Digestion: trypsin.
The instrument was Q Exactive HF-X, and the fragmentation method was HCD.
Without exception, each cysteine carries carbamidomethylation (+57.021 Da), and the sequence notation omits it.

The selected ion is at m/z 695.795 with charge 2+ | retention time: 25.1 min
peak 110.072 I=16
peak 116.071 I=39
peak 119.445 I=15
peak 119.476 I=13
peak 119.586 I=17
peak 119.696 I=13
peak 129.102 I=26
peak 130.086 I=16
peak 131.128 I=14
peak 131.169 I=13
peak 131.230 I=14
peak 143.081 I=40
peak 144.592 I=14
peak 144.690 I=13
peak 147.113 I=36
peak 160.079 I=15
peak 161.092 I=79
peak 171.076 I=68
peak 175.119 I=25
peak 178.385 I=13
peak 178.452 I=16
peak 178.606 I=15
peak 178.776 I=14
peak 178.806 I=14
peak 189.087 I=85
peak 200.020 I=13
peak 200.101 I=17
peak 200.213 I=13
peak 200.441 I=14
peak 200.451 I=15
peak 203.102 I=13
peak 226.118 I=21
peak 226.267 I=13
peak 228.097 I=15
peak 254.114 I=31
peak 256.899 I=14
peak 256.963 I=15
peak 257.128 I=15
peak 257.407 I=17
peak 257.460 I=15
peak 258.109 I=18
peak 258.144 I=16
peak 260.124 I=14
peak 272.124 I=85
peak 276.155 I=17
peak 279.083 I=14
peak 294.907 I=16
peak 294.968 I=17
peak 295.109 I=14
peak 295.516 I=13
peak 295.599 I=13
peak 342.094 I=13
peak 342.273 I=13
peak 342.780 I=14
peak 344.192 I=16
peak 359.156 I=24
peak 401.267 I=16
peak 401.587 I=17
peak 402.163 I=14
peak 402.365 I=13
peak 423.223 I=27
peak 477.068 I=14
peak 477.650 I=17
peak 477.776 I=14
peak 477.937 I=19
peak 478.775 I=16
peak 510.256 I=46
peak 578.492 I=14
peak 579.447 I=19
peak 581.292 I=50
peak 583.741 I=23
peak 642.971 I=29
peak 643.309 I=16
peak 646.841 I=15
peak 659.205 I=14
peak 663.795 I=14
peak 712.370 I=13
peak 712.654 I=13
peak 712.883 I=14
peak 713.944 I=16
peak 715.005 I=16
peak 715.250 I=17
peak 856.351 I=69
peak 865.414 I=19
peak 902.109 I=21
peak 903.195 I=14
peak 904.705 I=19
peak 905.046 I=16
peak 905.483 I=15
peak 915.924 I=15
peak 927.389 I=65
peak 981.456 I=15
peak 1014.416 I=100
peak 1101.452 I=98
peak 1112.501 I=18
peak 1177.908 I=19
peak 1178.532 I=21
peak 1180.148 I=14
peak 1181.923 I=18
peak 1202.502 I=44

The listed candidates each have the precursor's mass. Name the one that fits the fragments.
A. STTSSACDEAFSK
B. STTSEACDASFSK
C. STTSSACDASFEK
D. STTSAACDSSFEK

C: STTSSACDASFEK.

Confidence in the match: 99%
Ion assignments: y1 147.113, y2 276.155, y3 423.223, y4 510.256, y5 581.292, y7 856.351, y8 927.389, y9 1014.416, y10 1101.452, y11 1202.502, b2 189.087, y1-H2O 129.102, y1-NH3 130.086, y2-H2O 258.144, b2-H2O 171.076, b3-H2O 272.124, b4-H2O 359.156, a2 161.092, int(TT) 203.102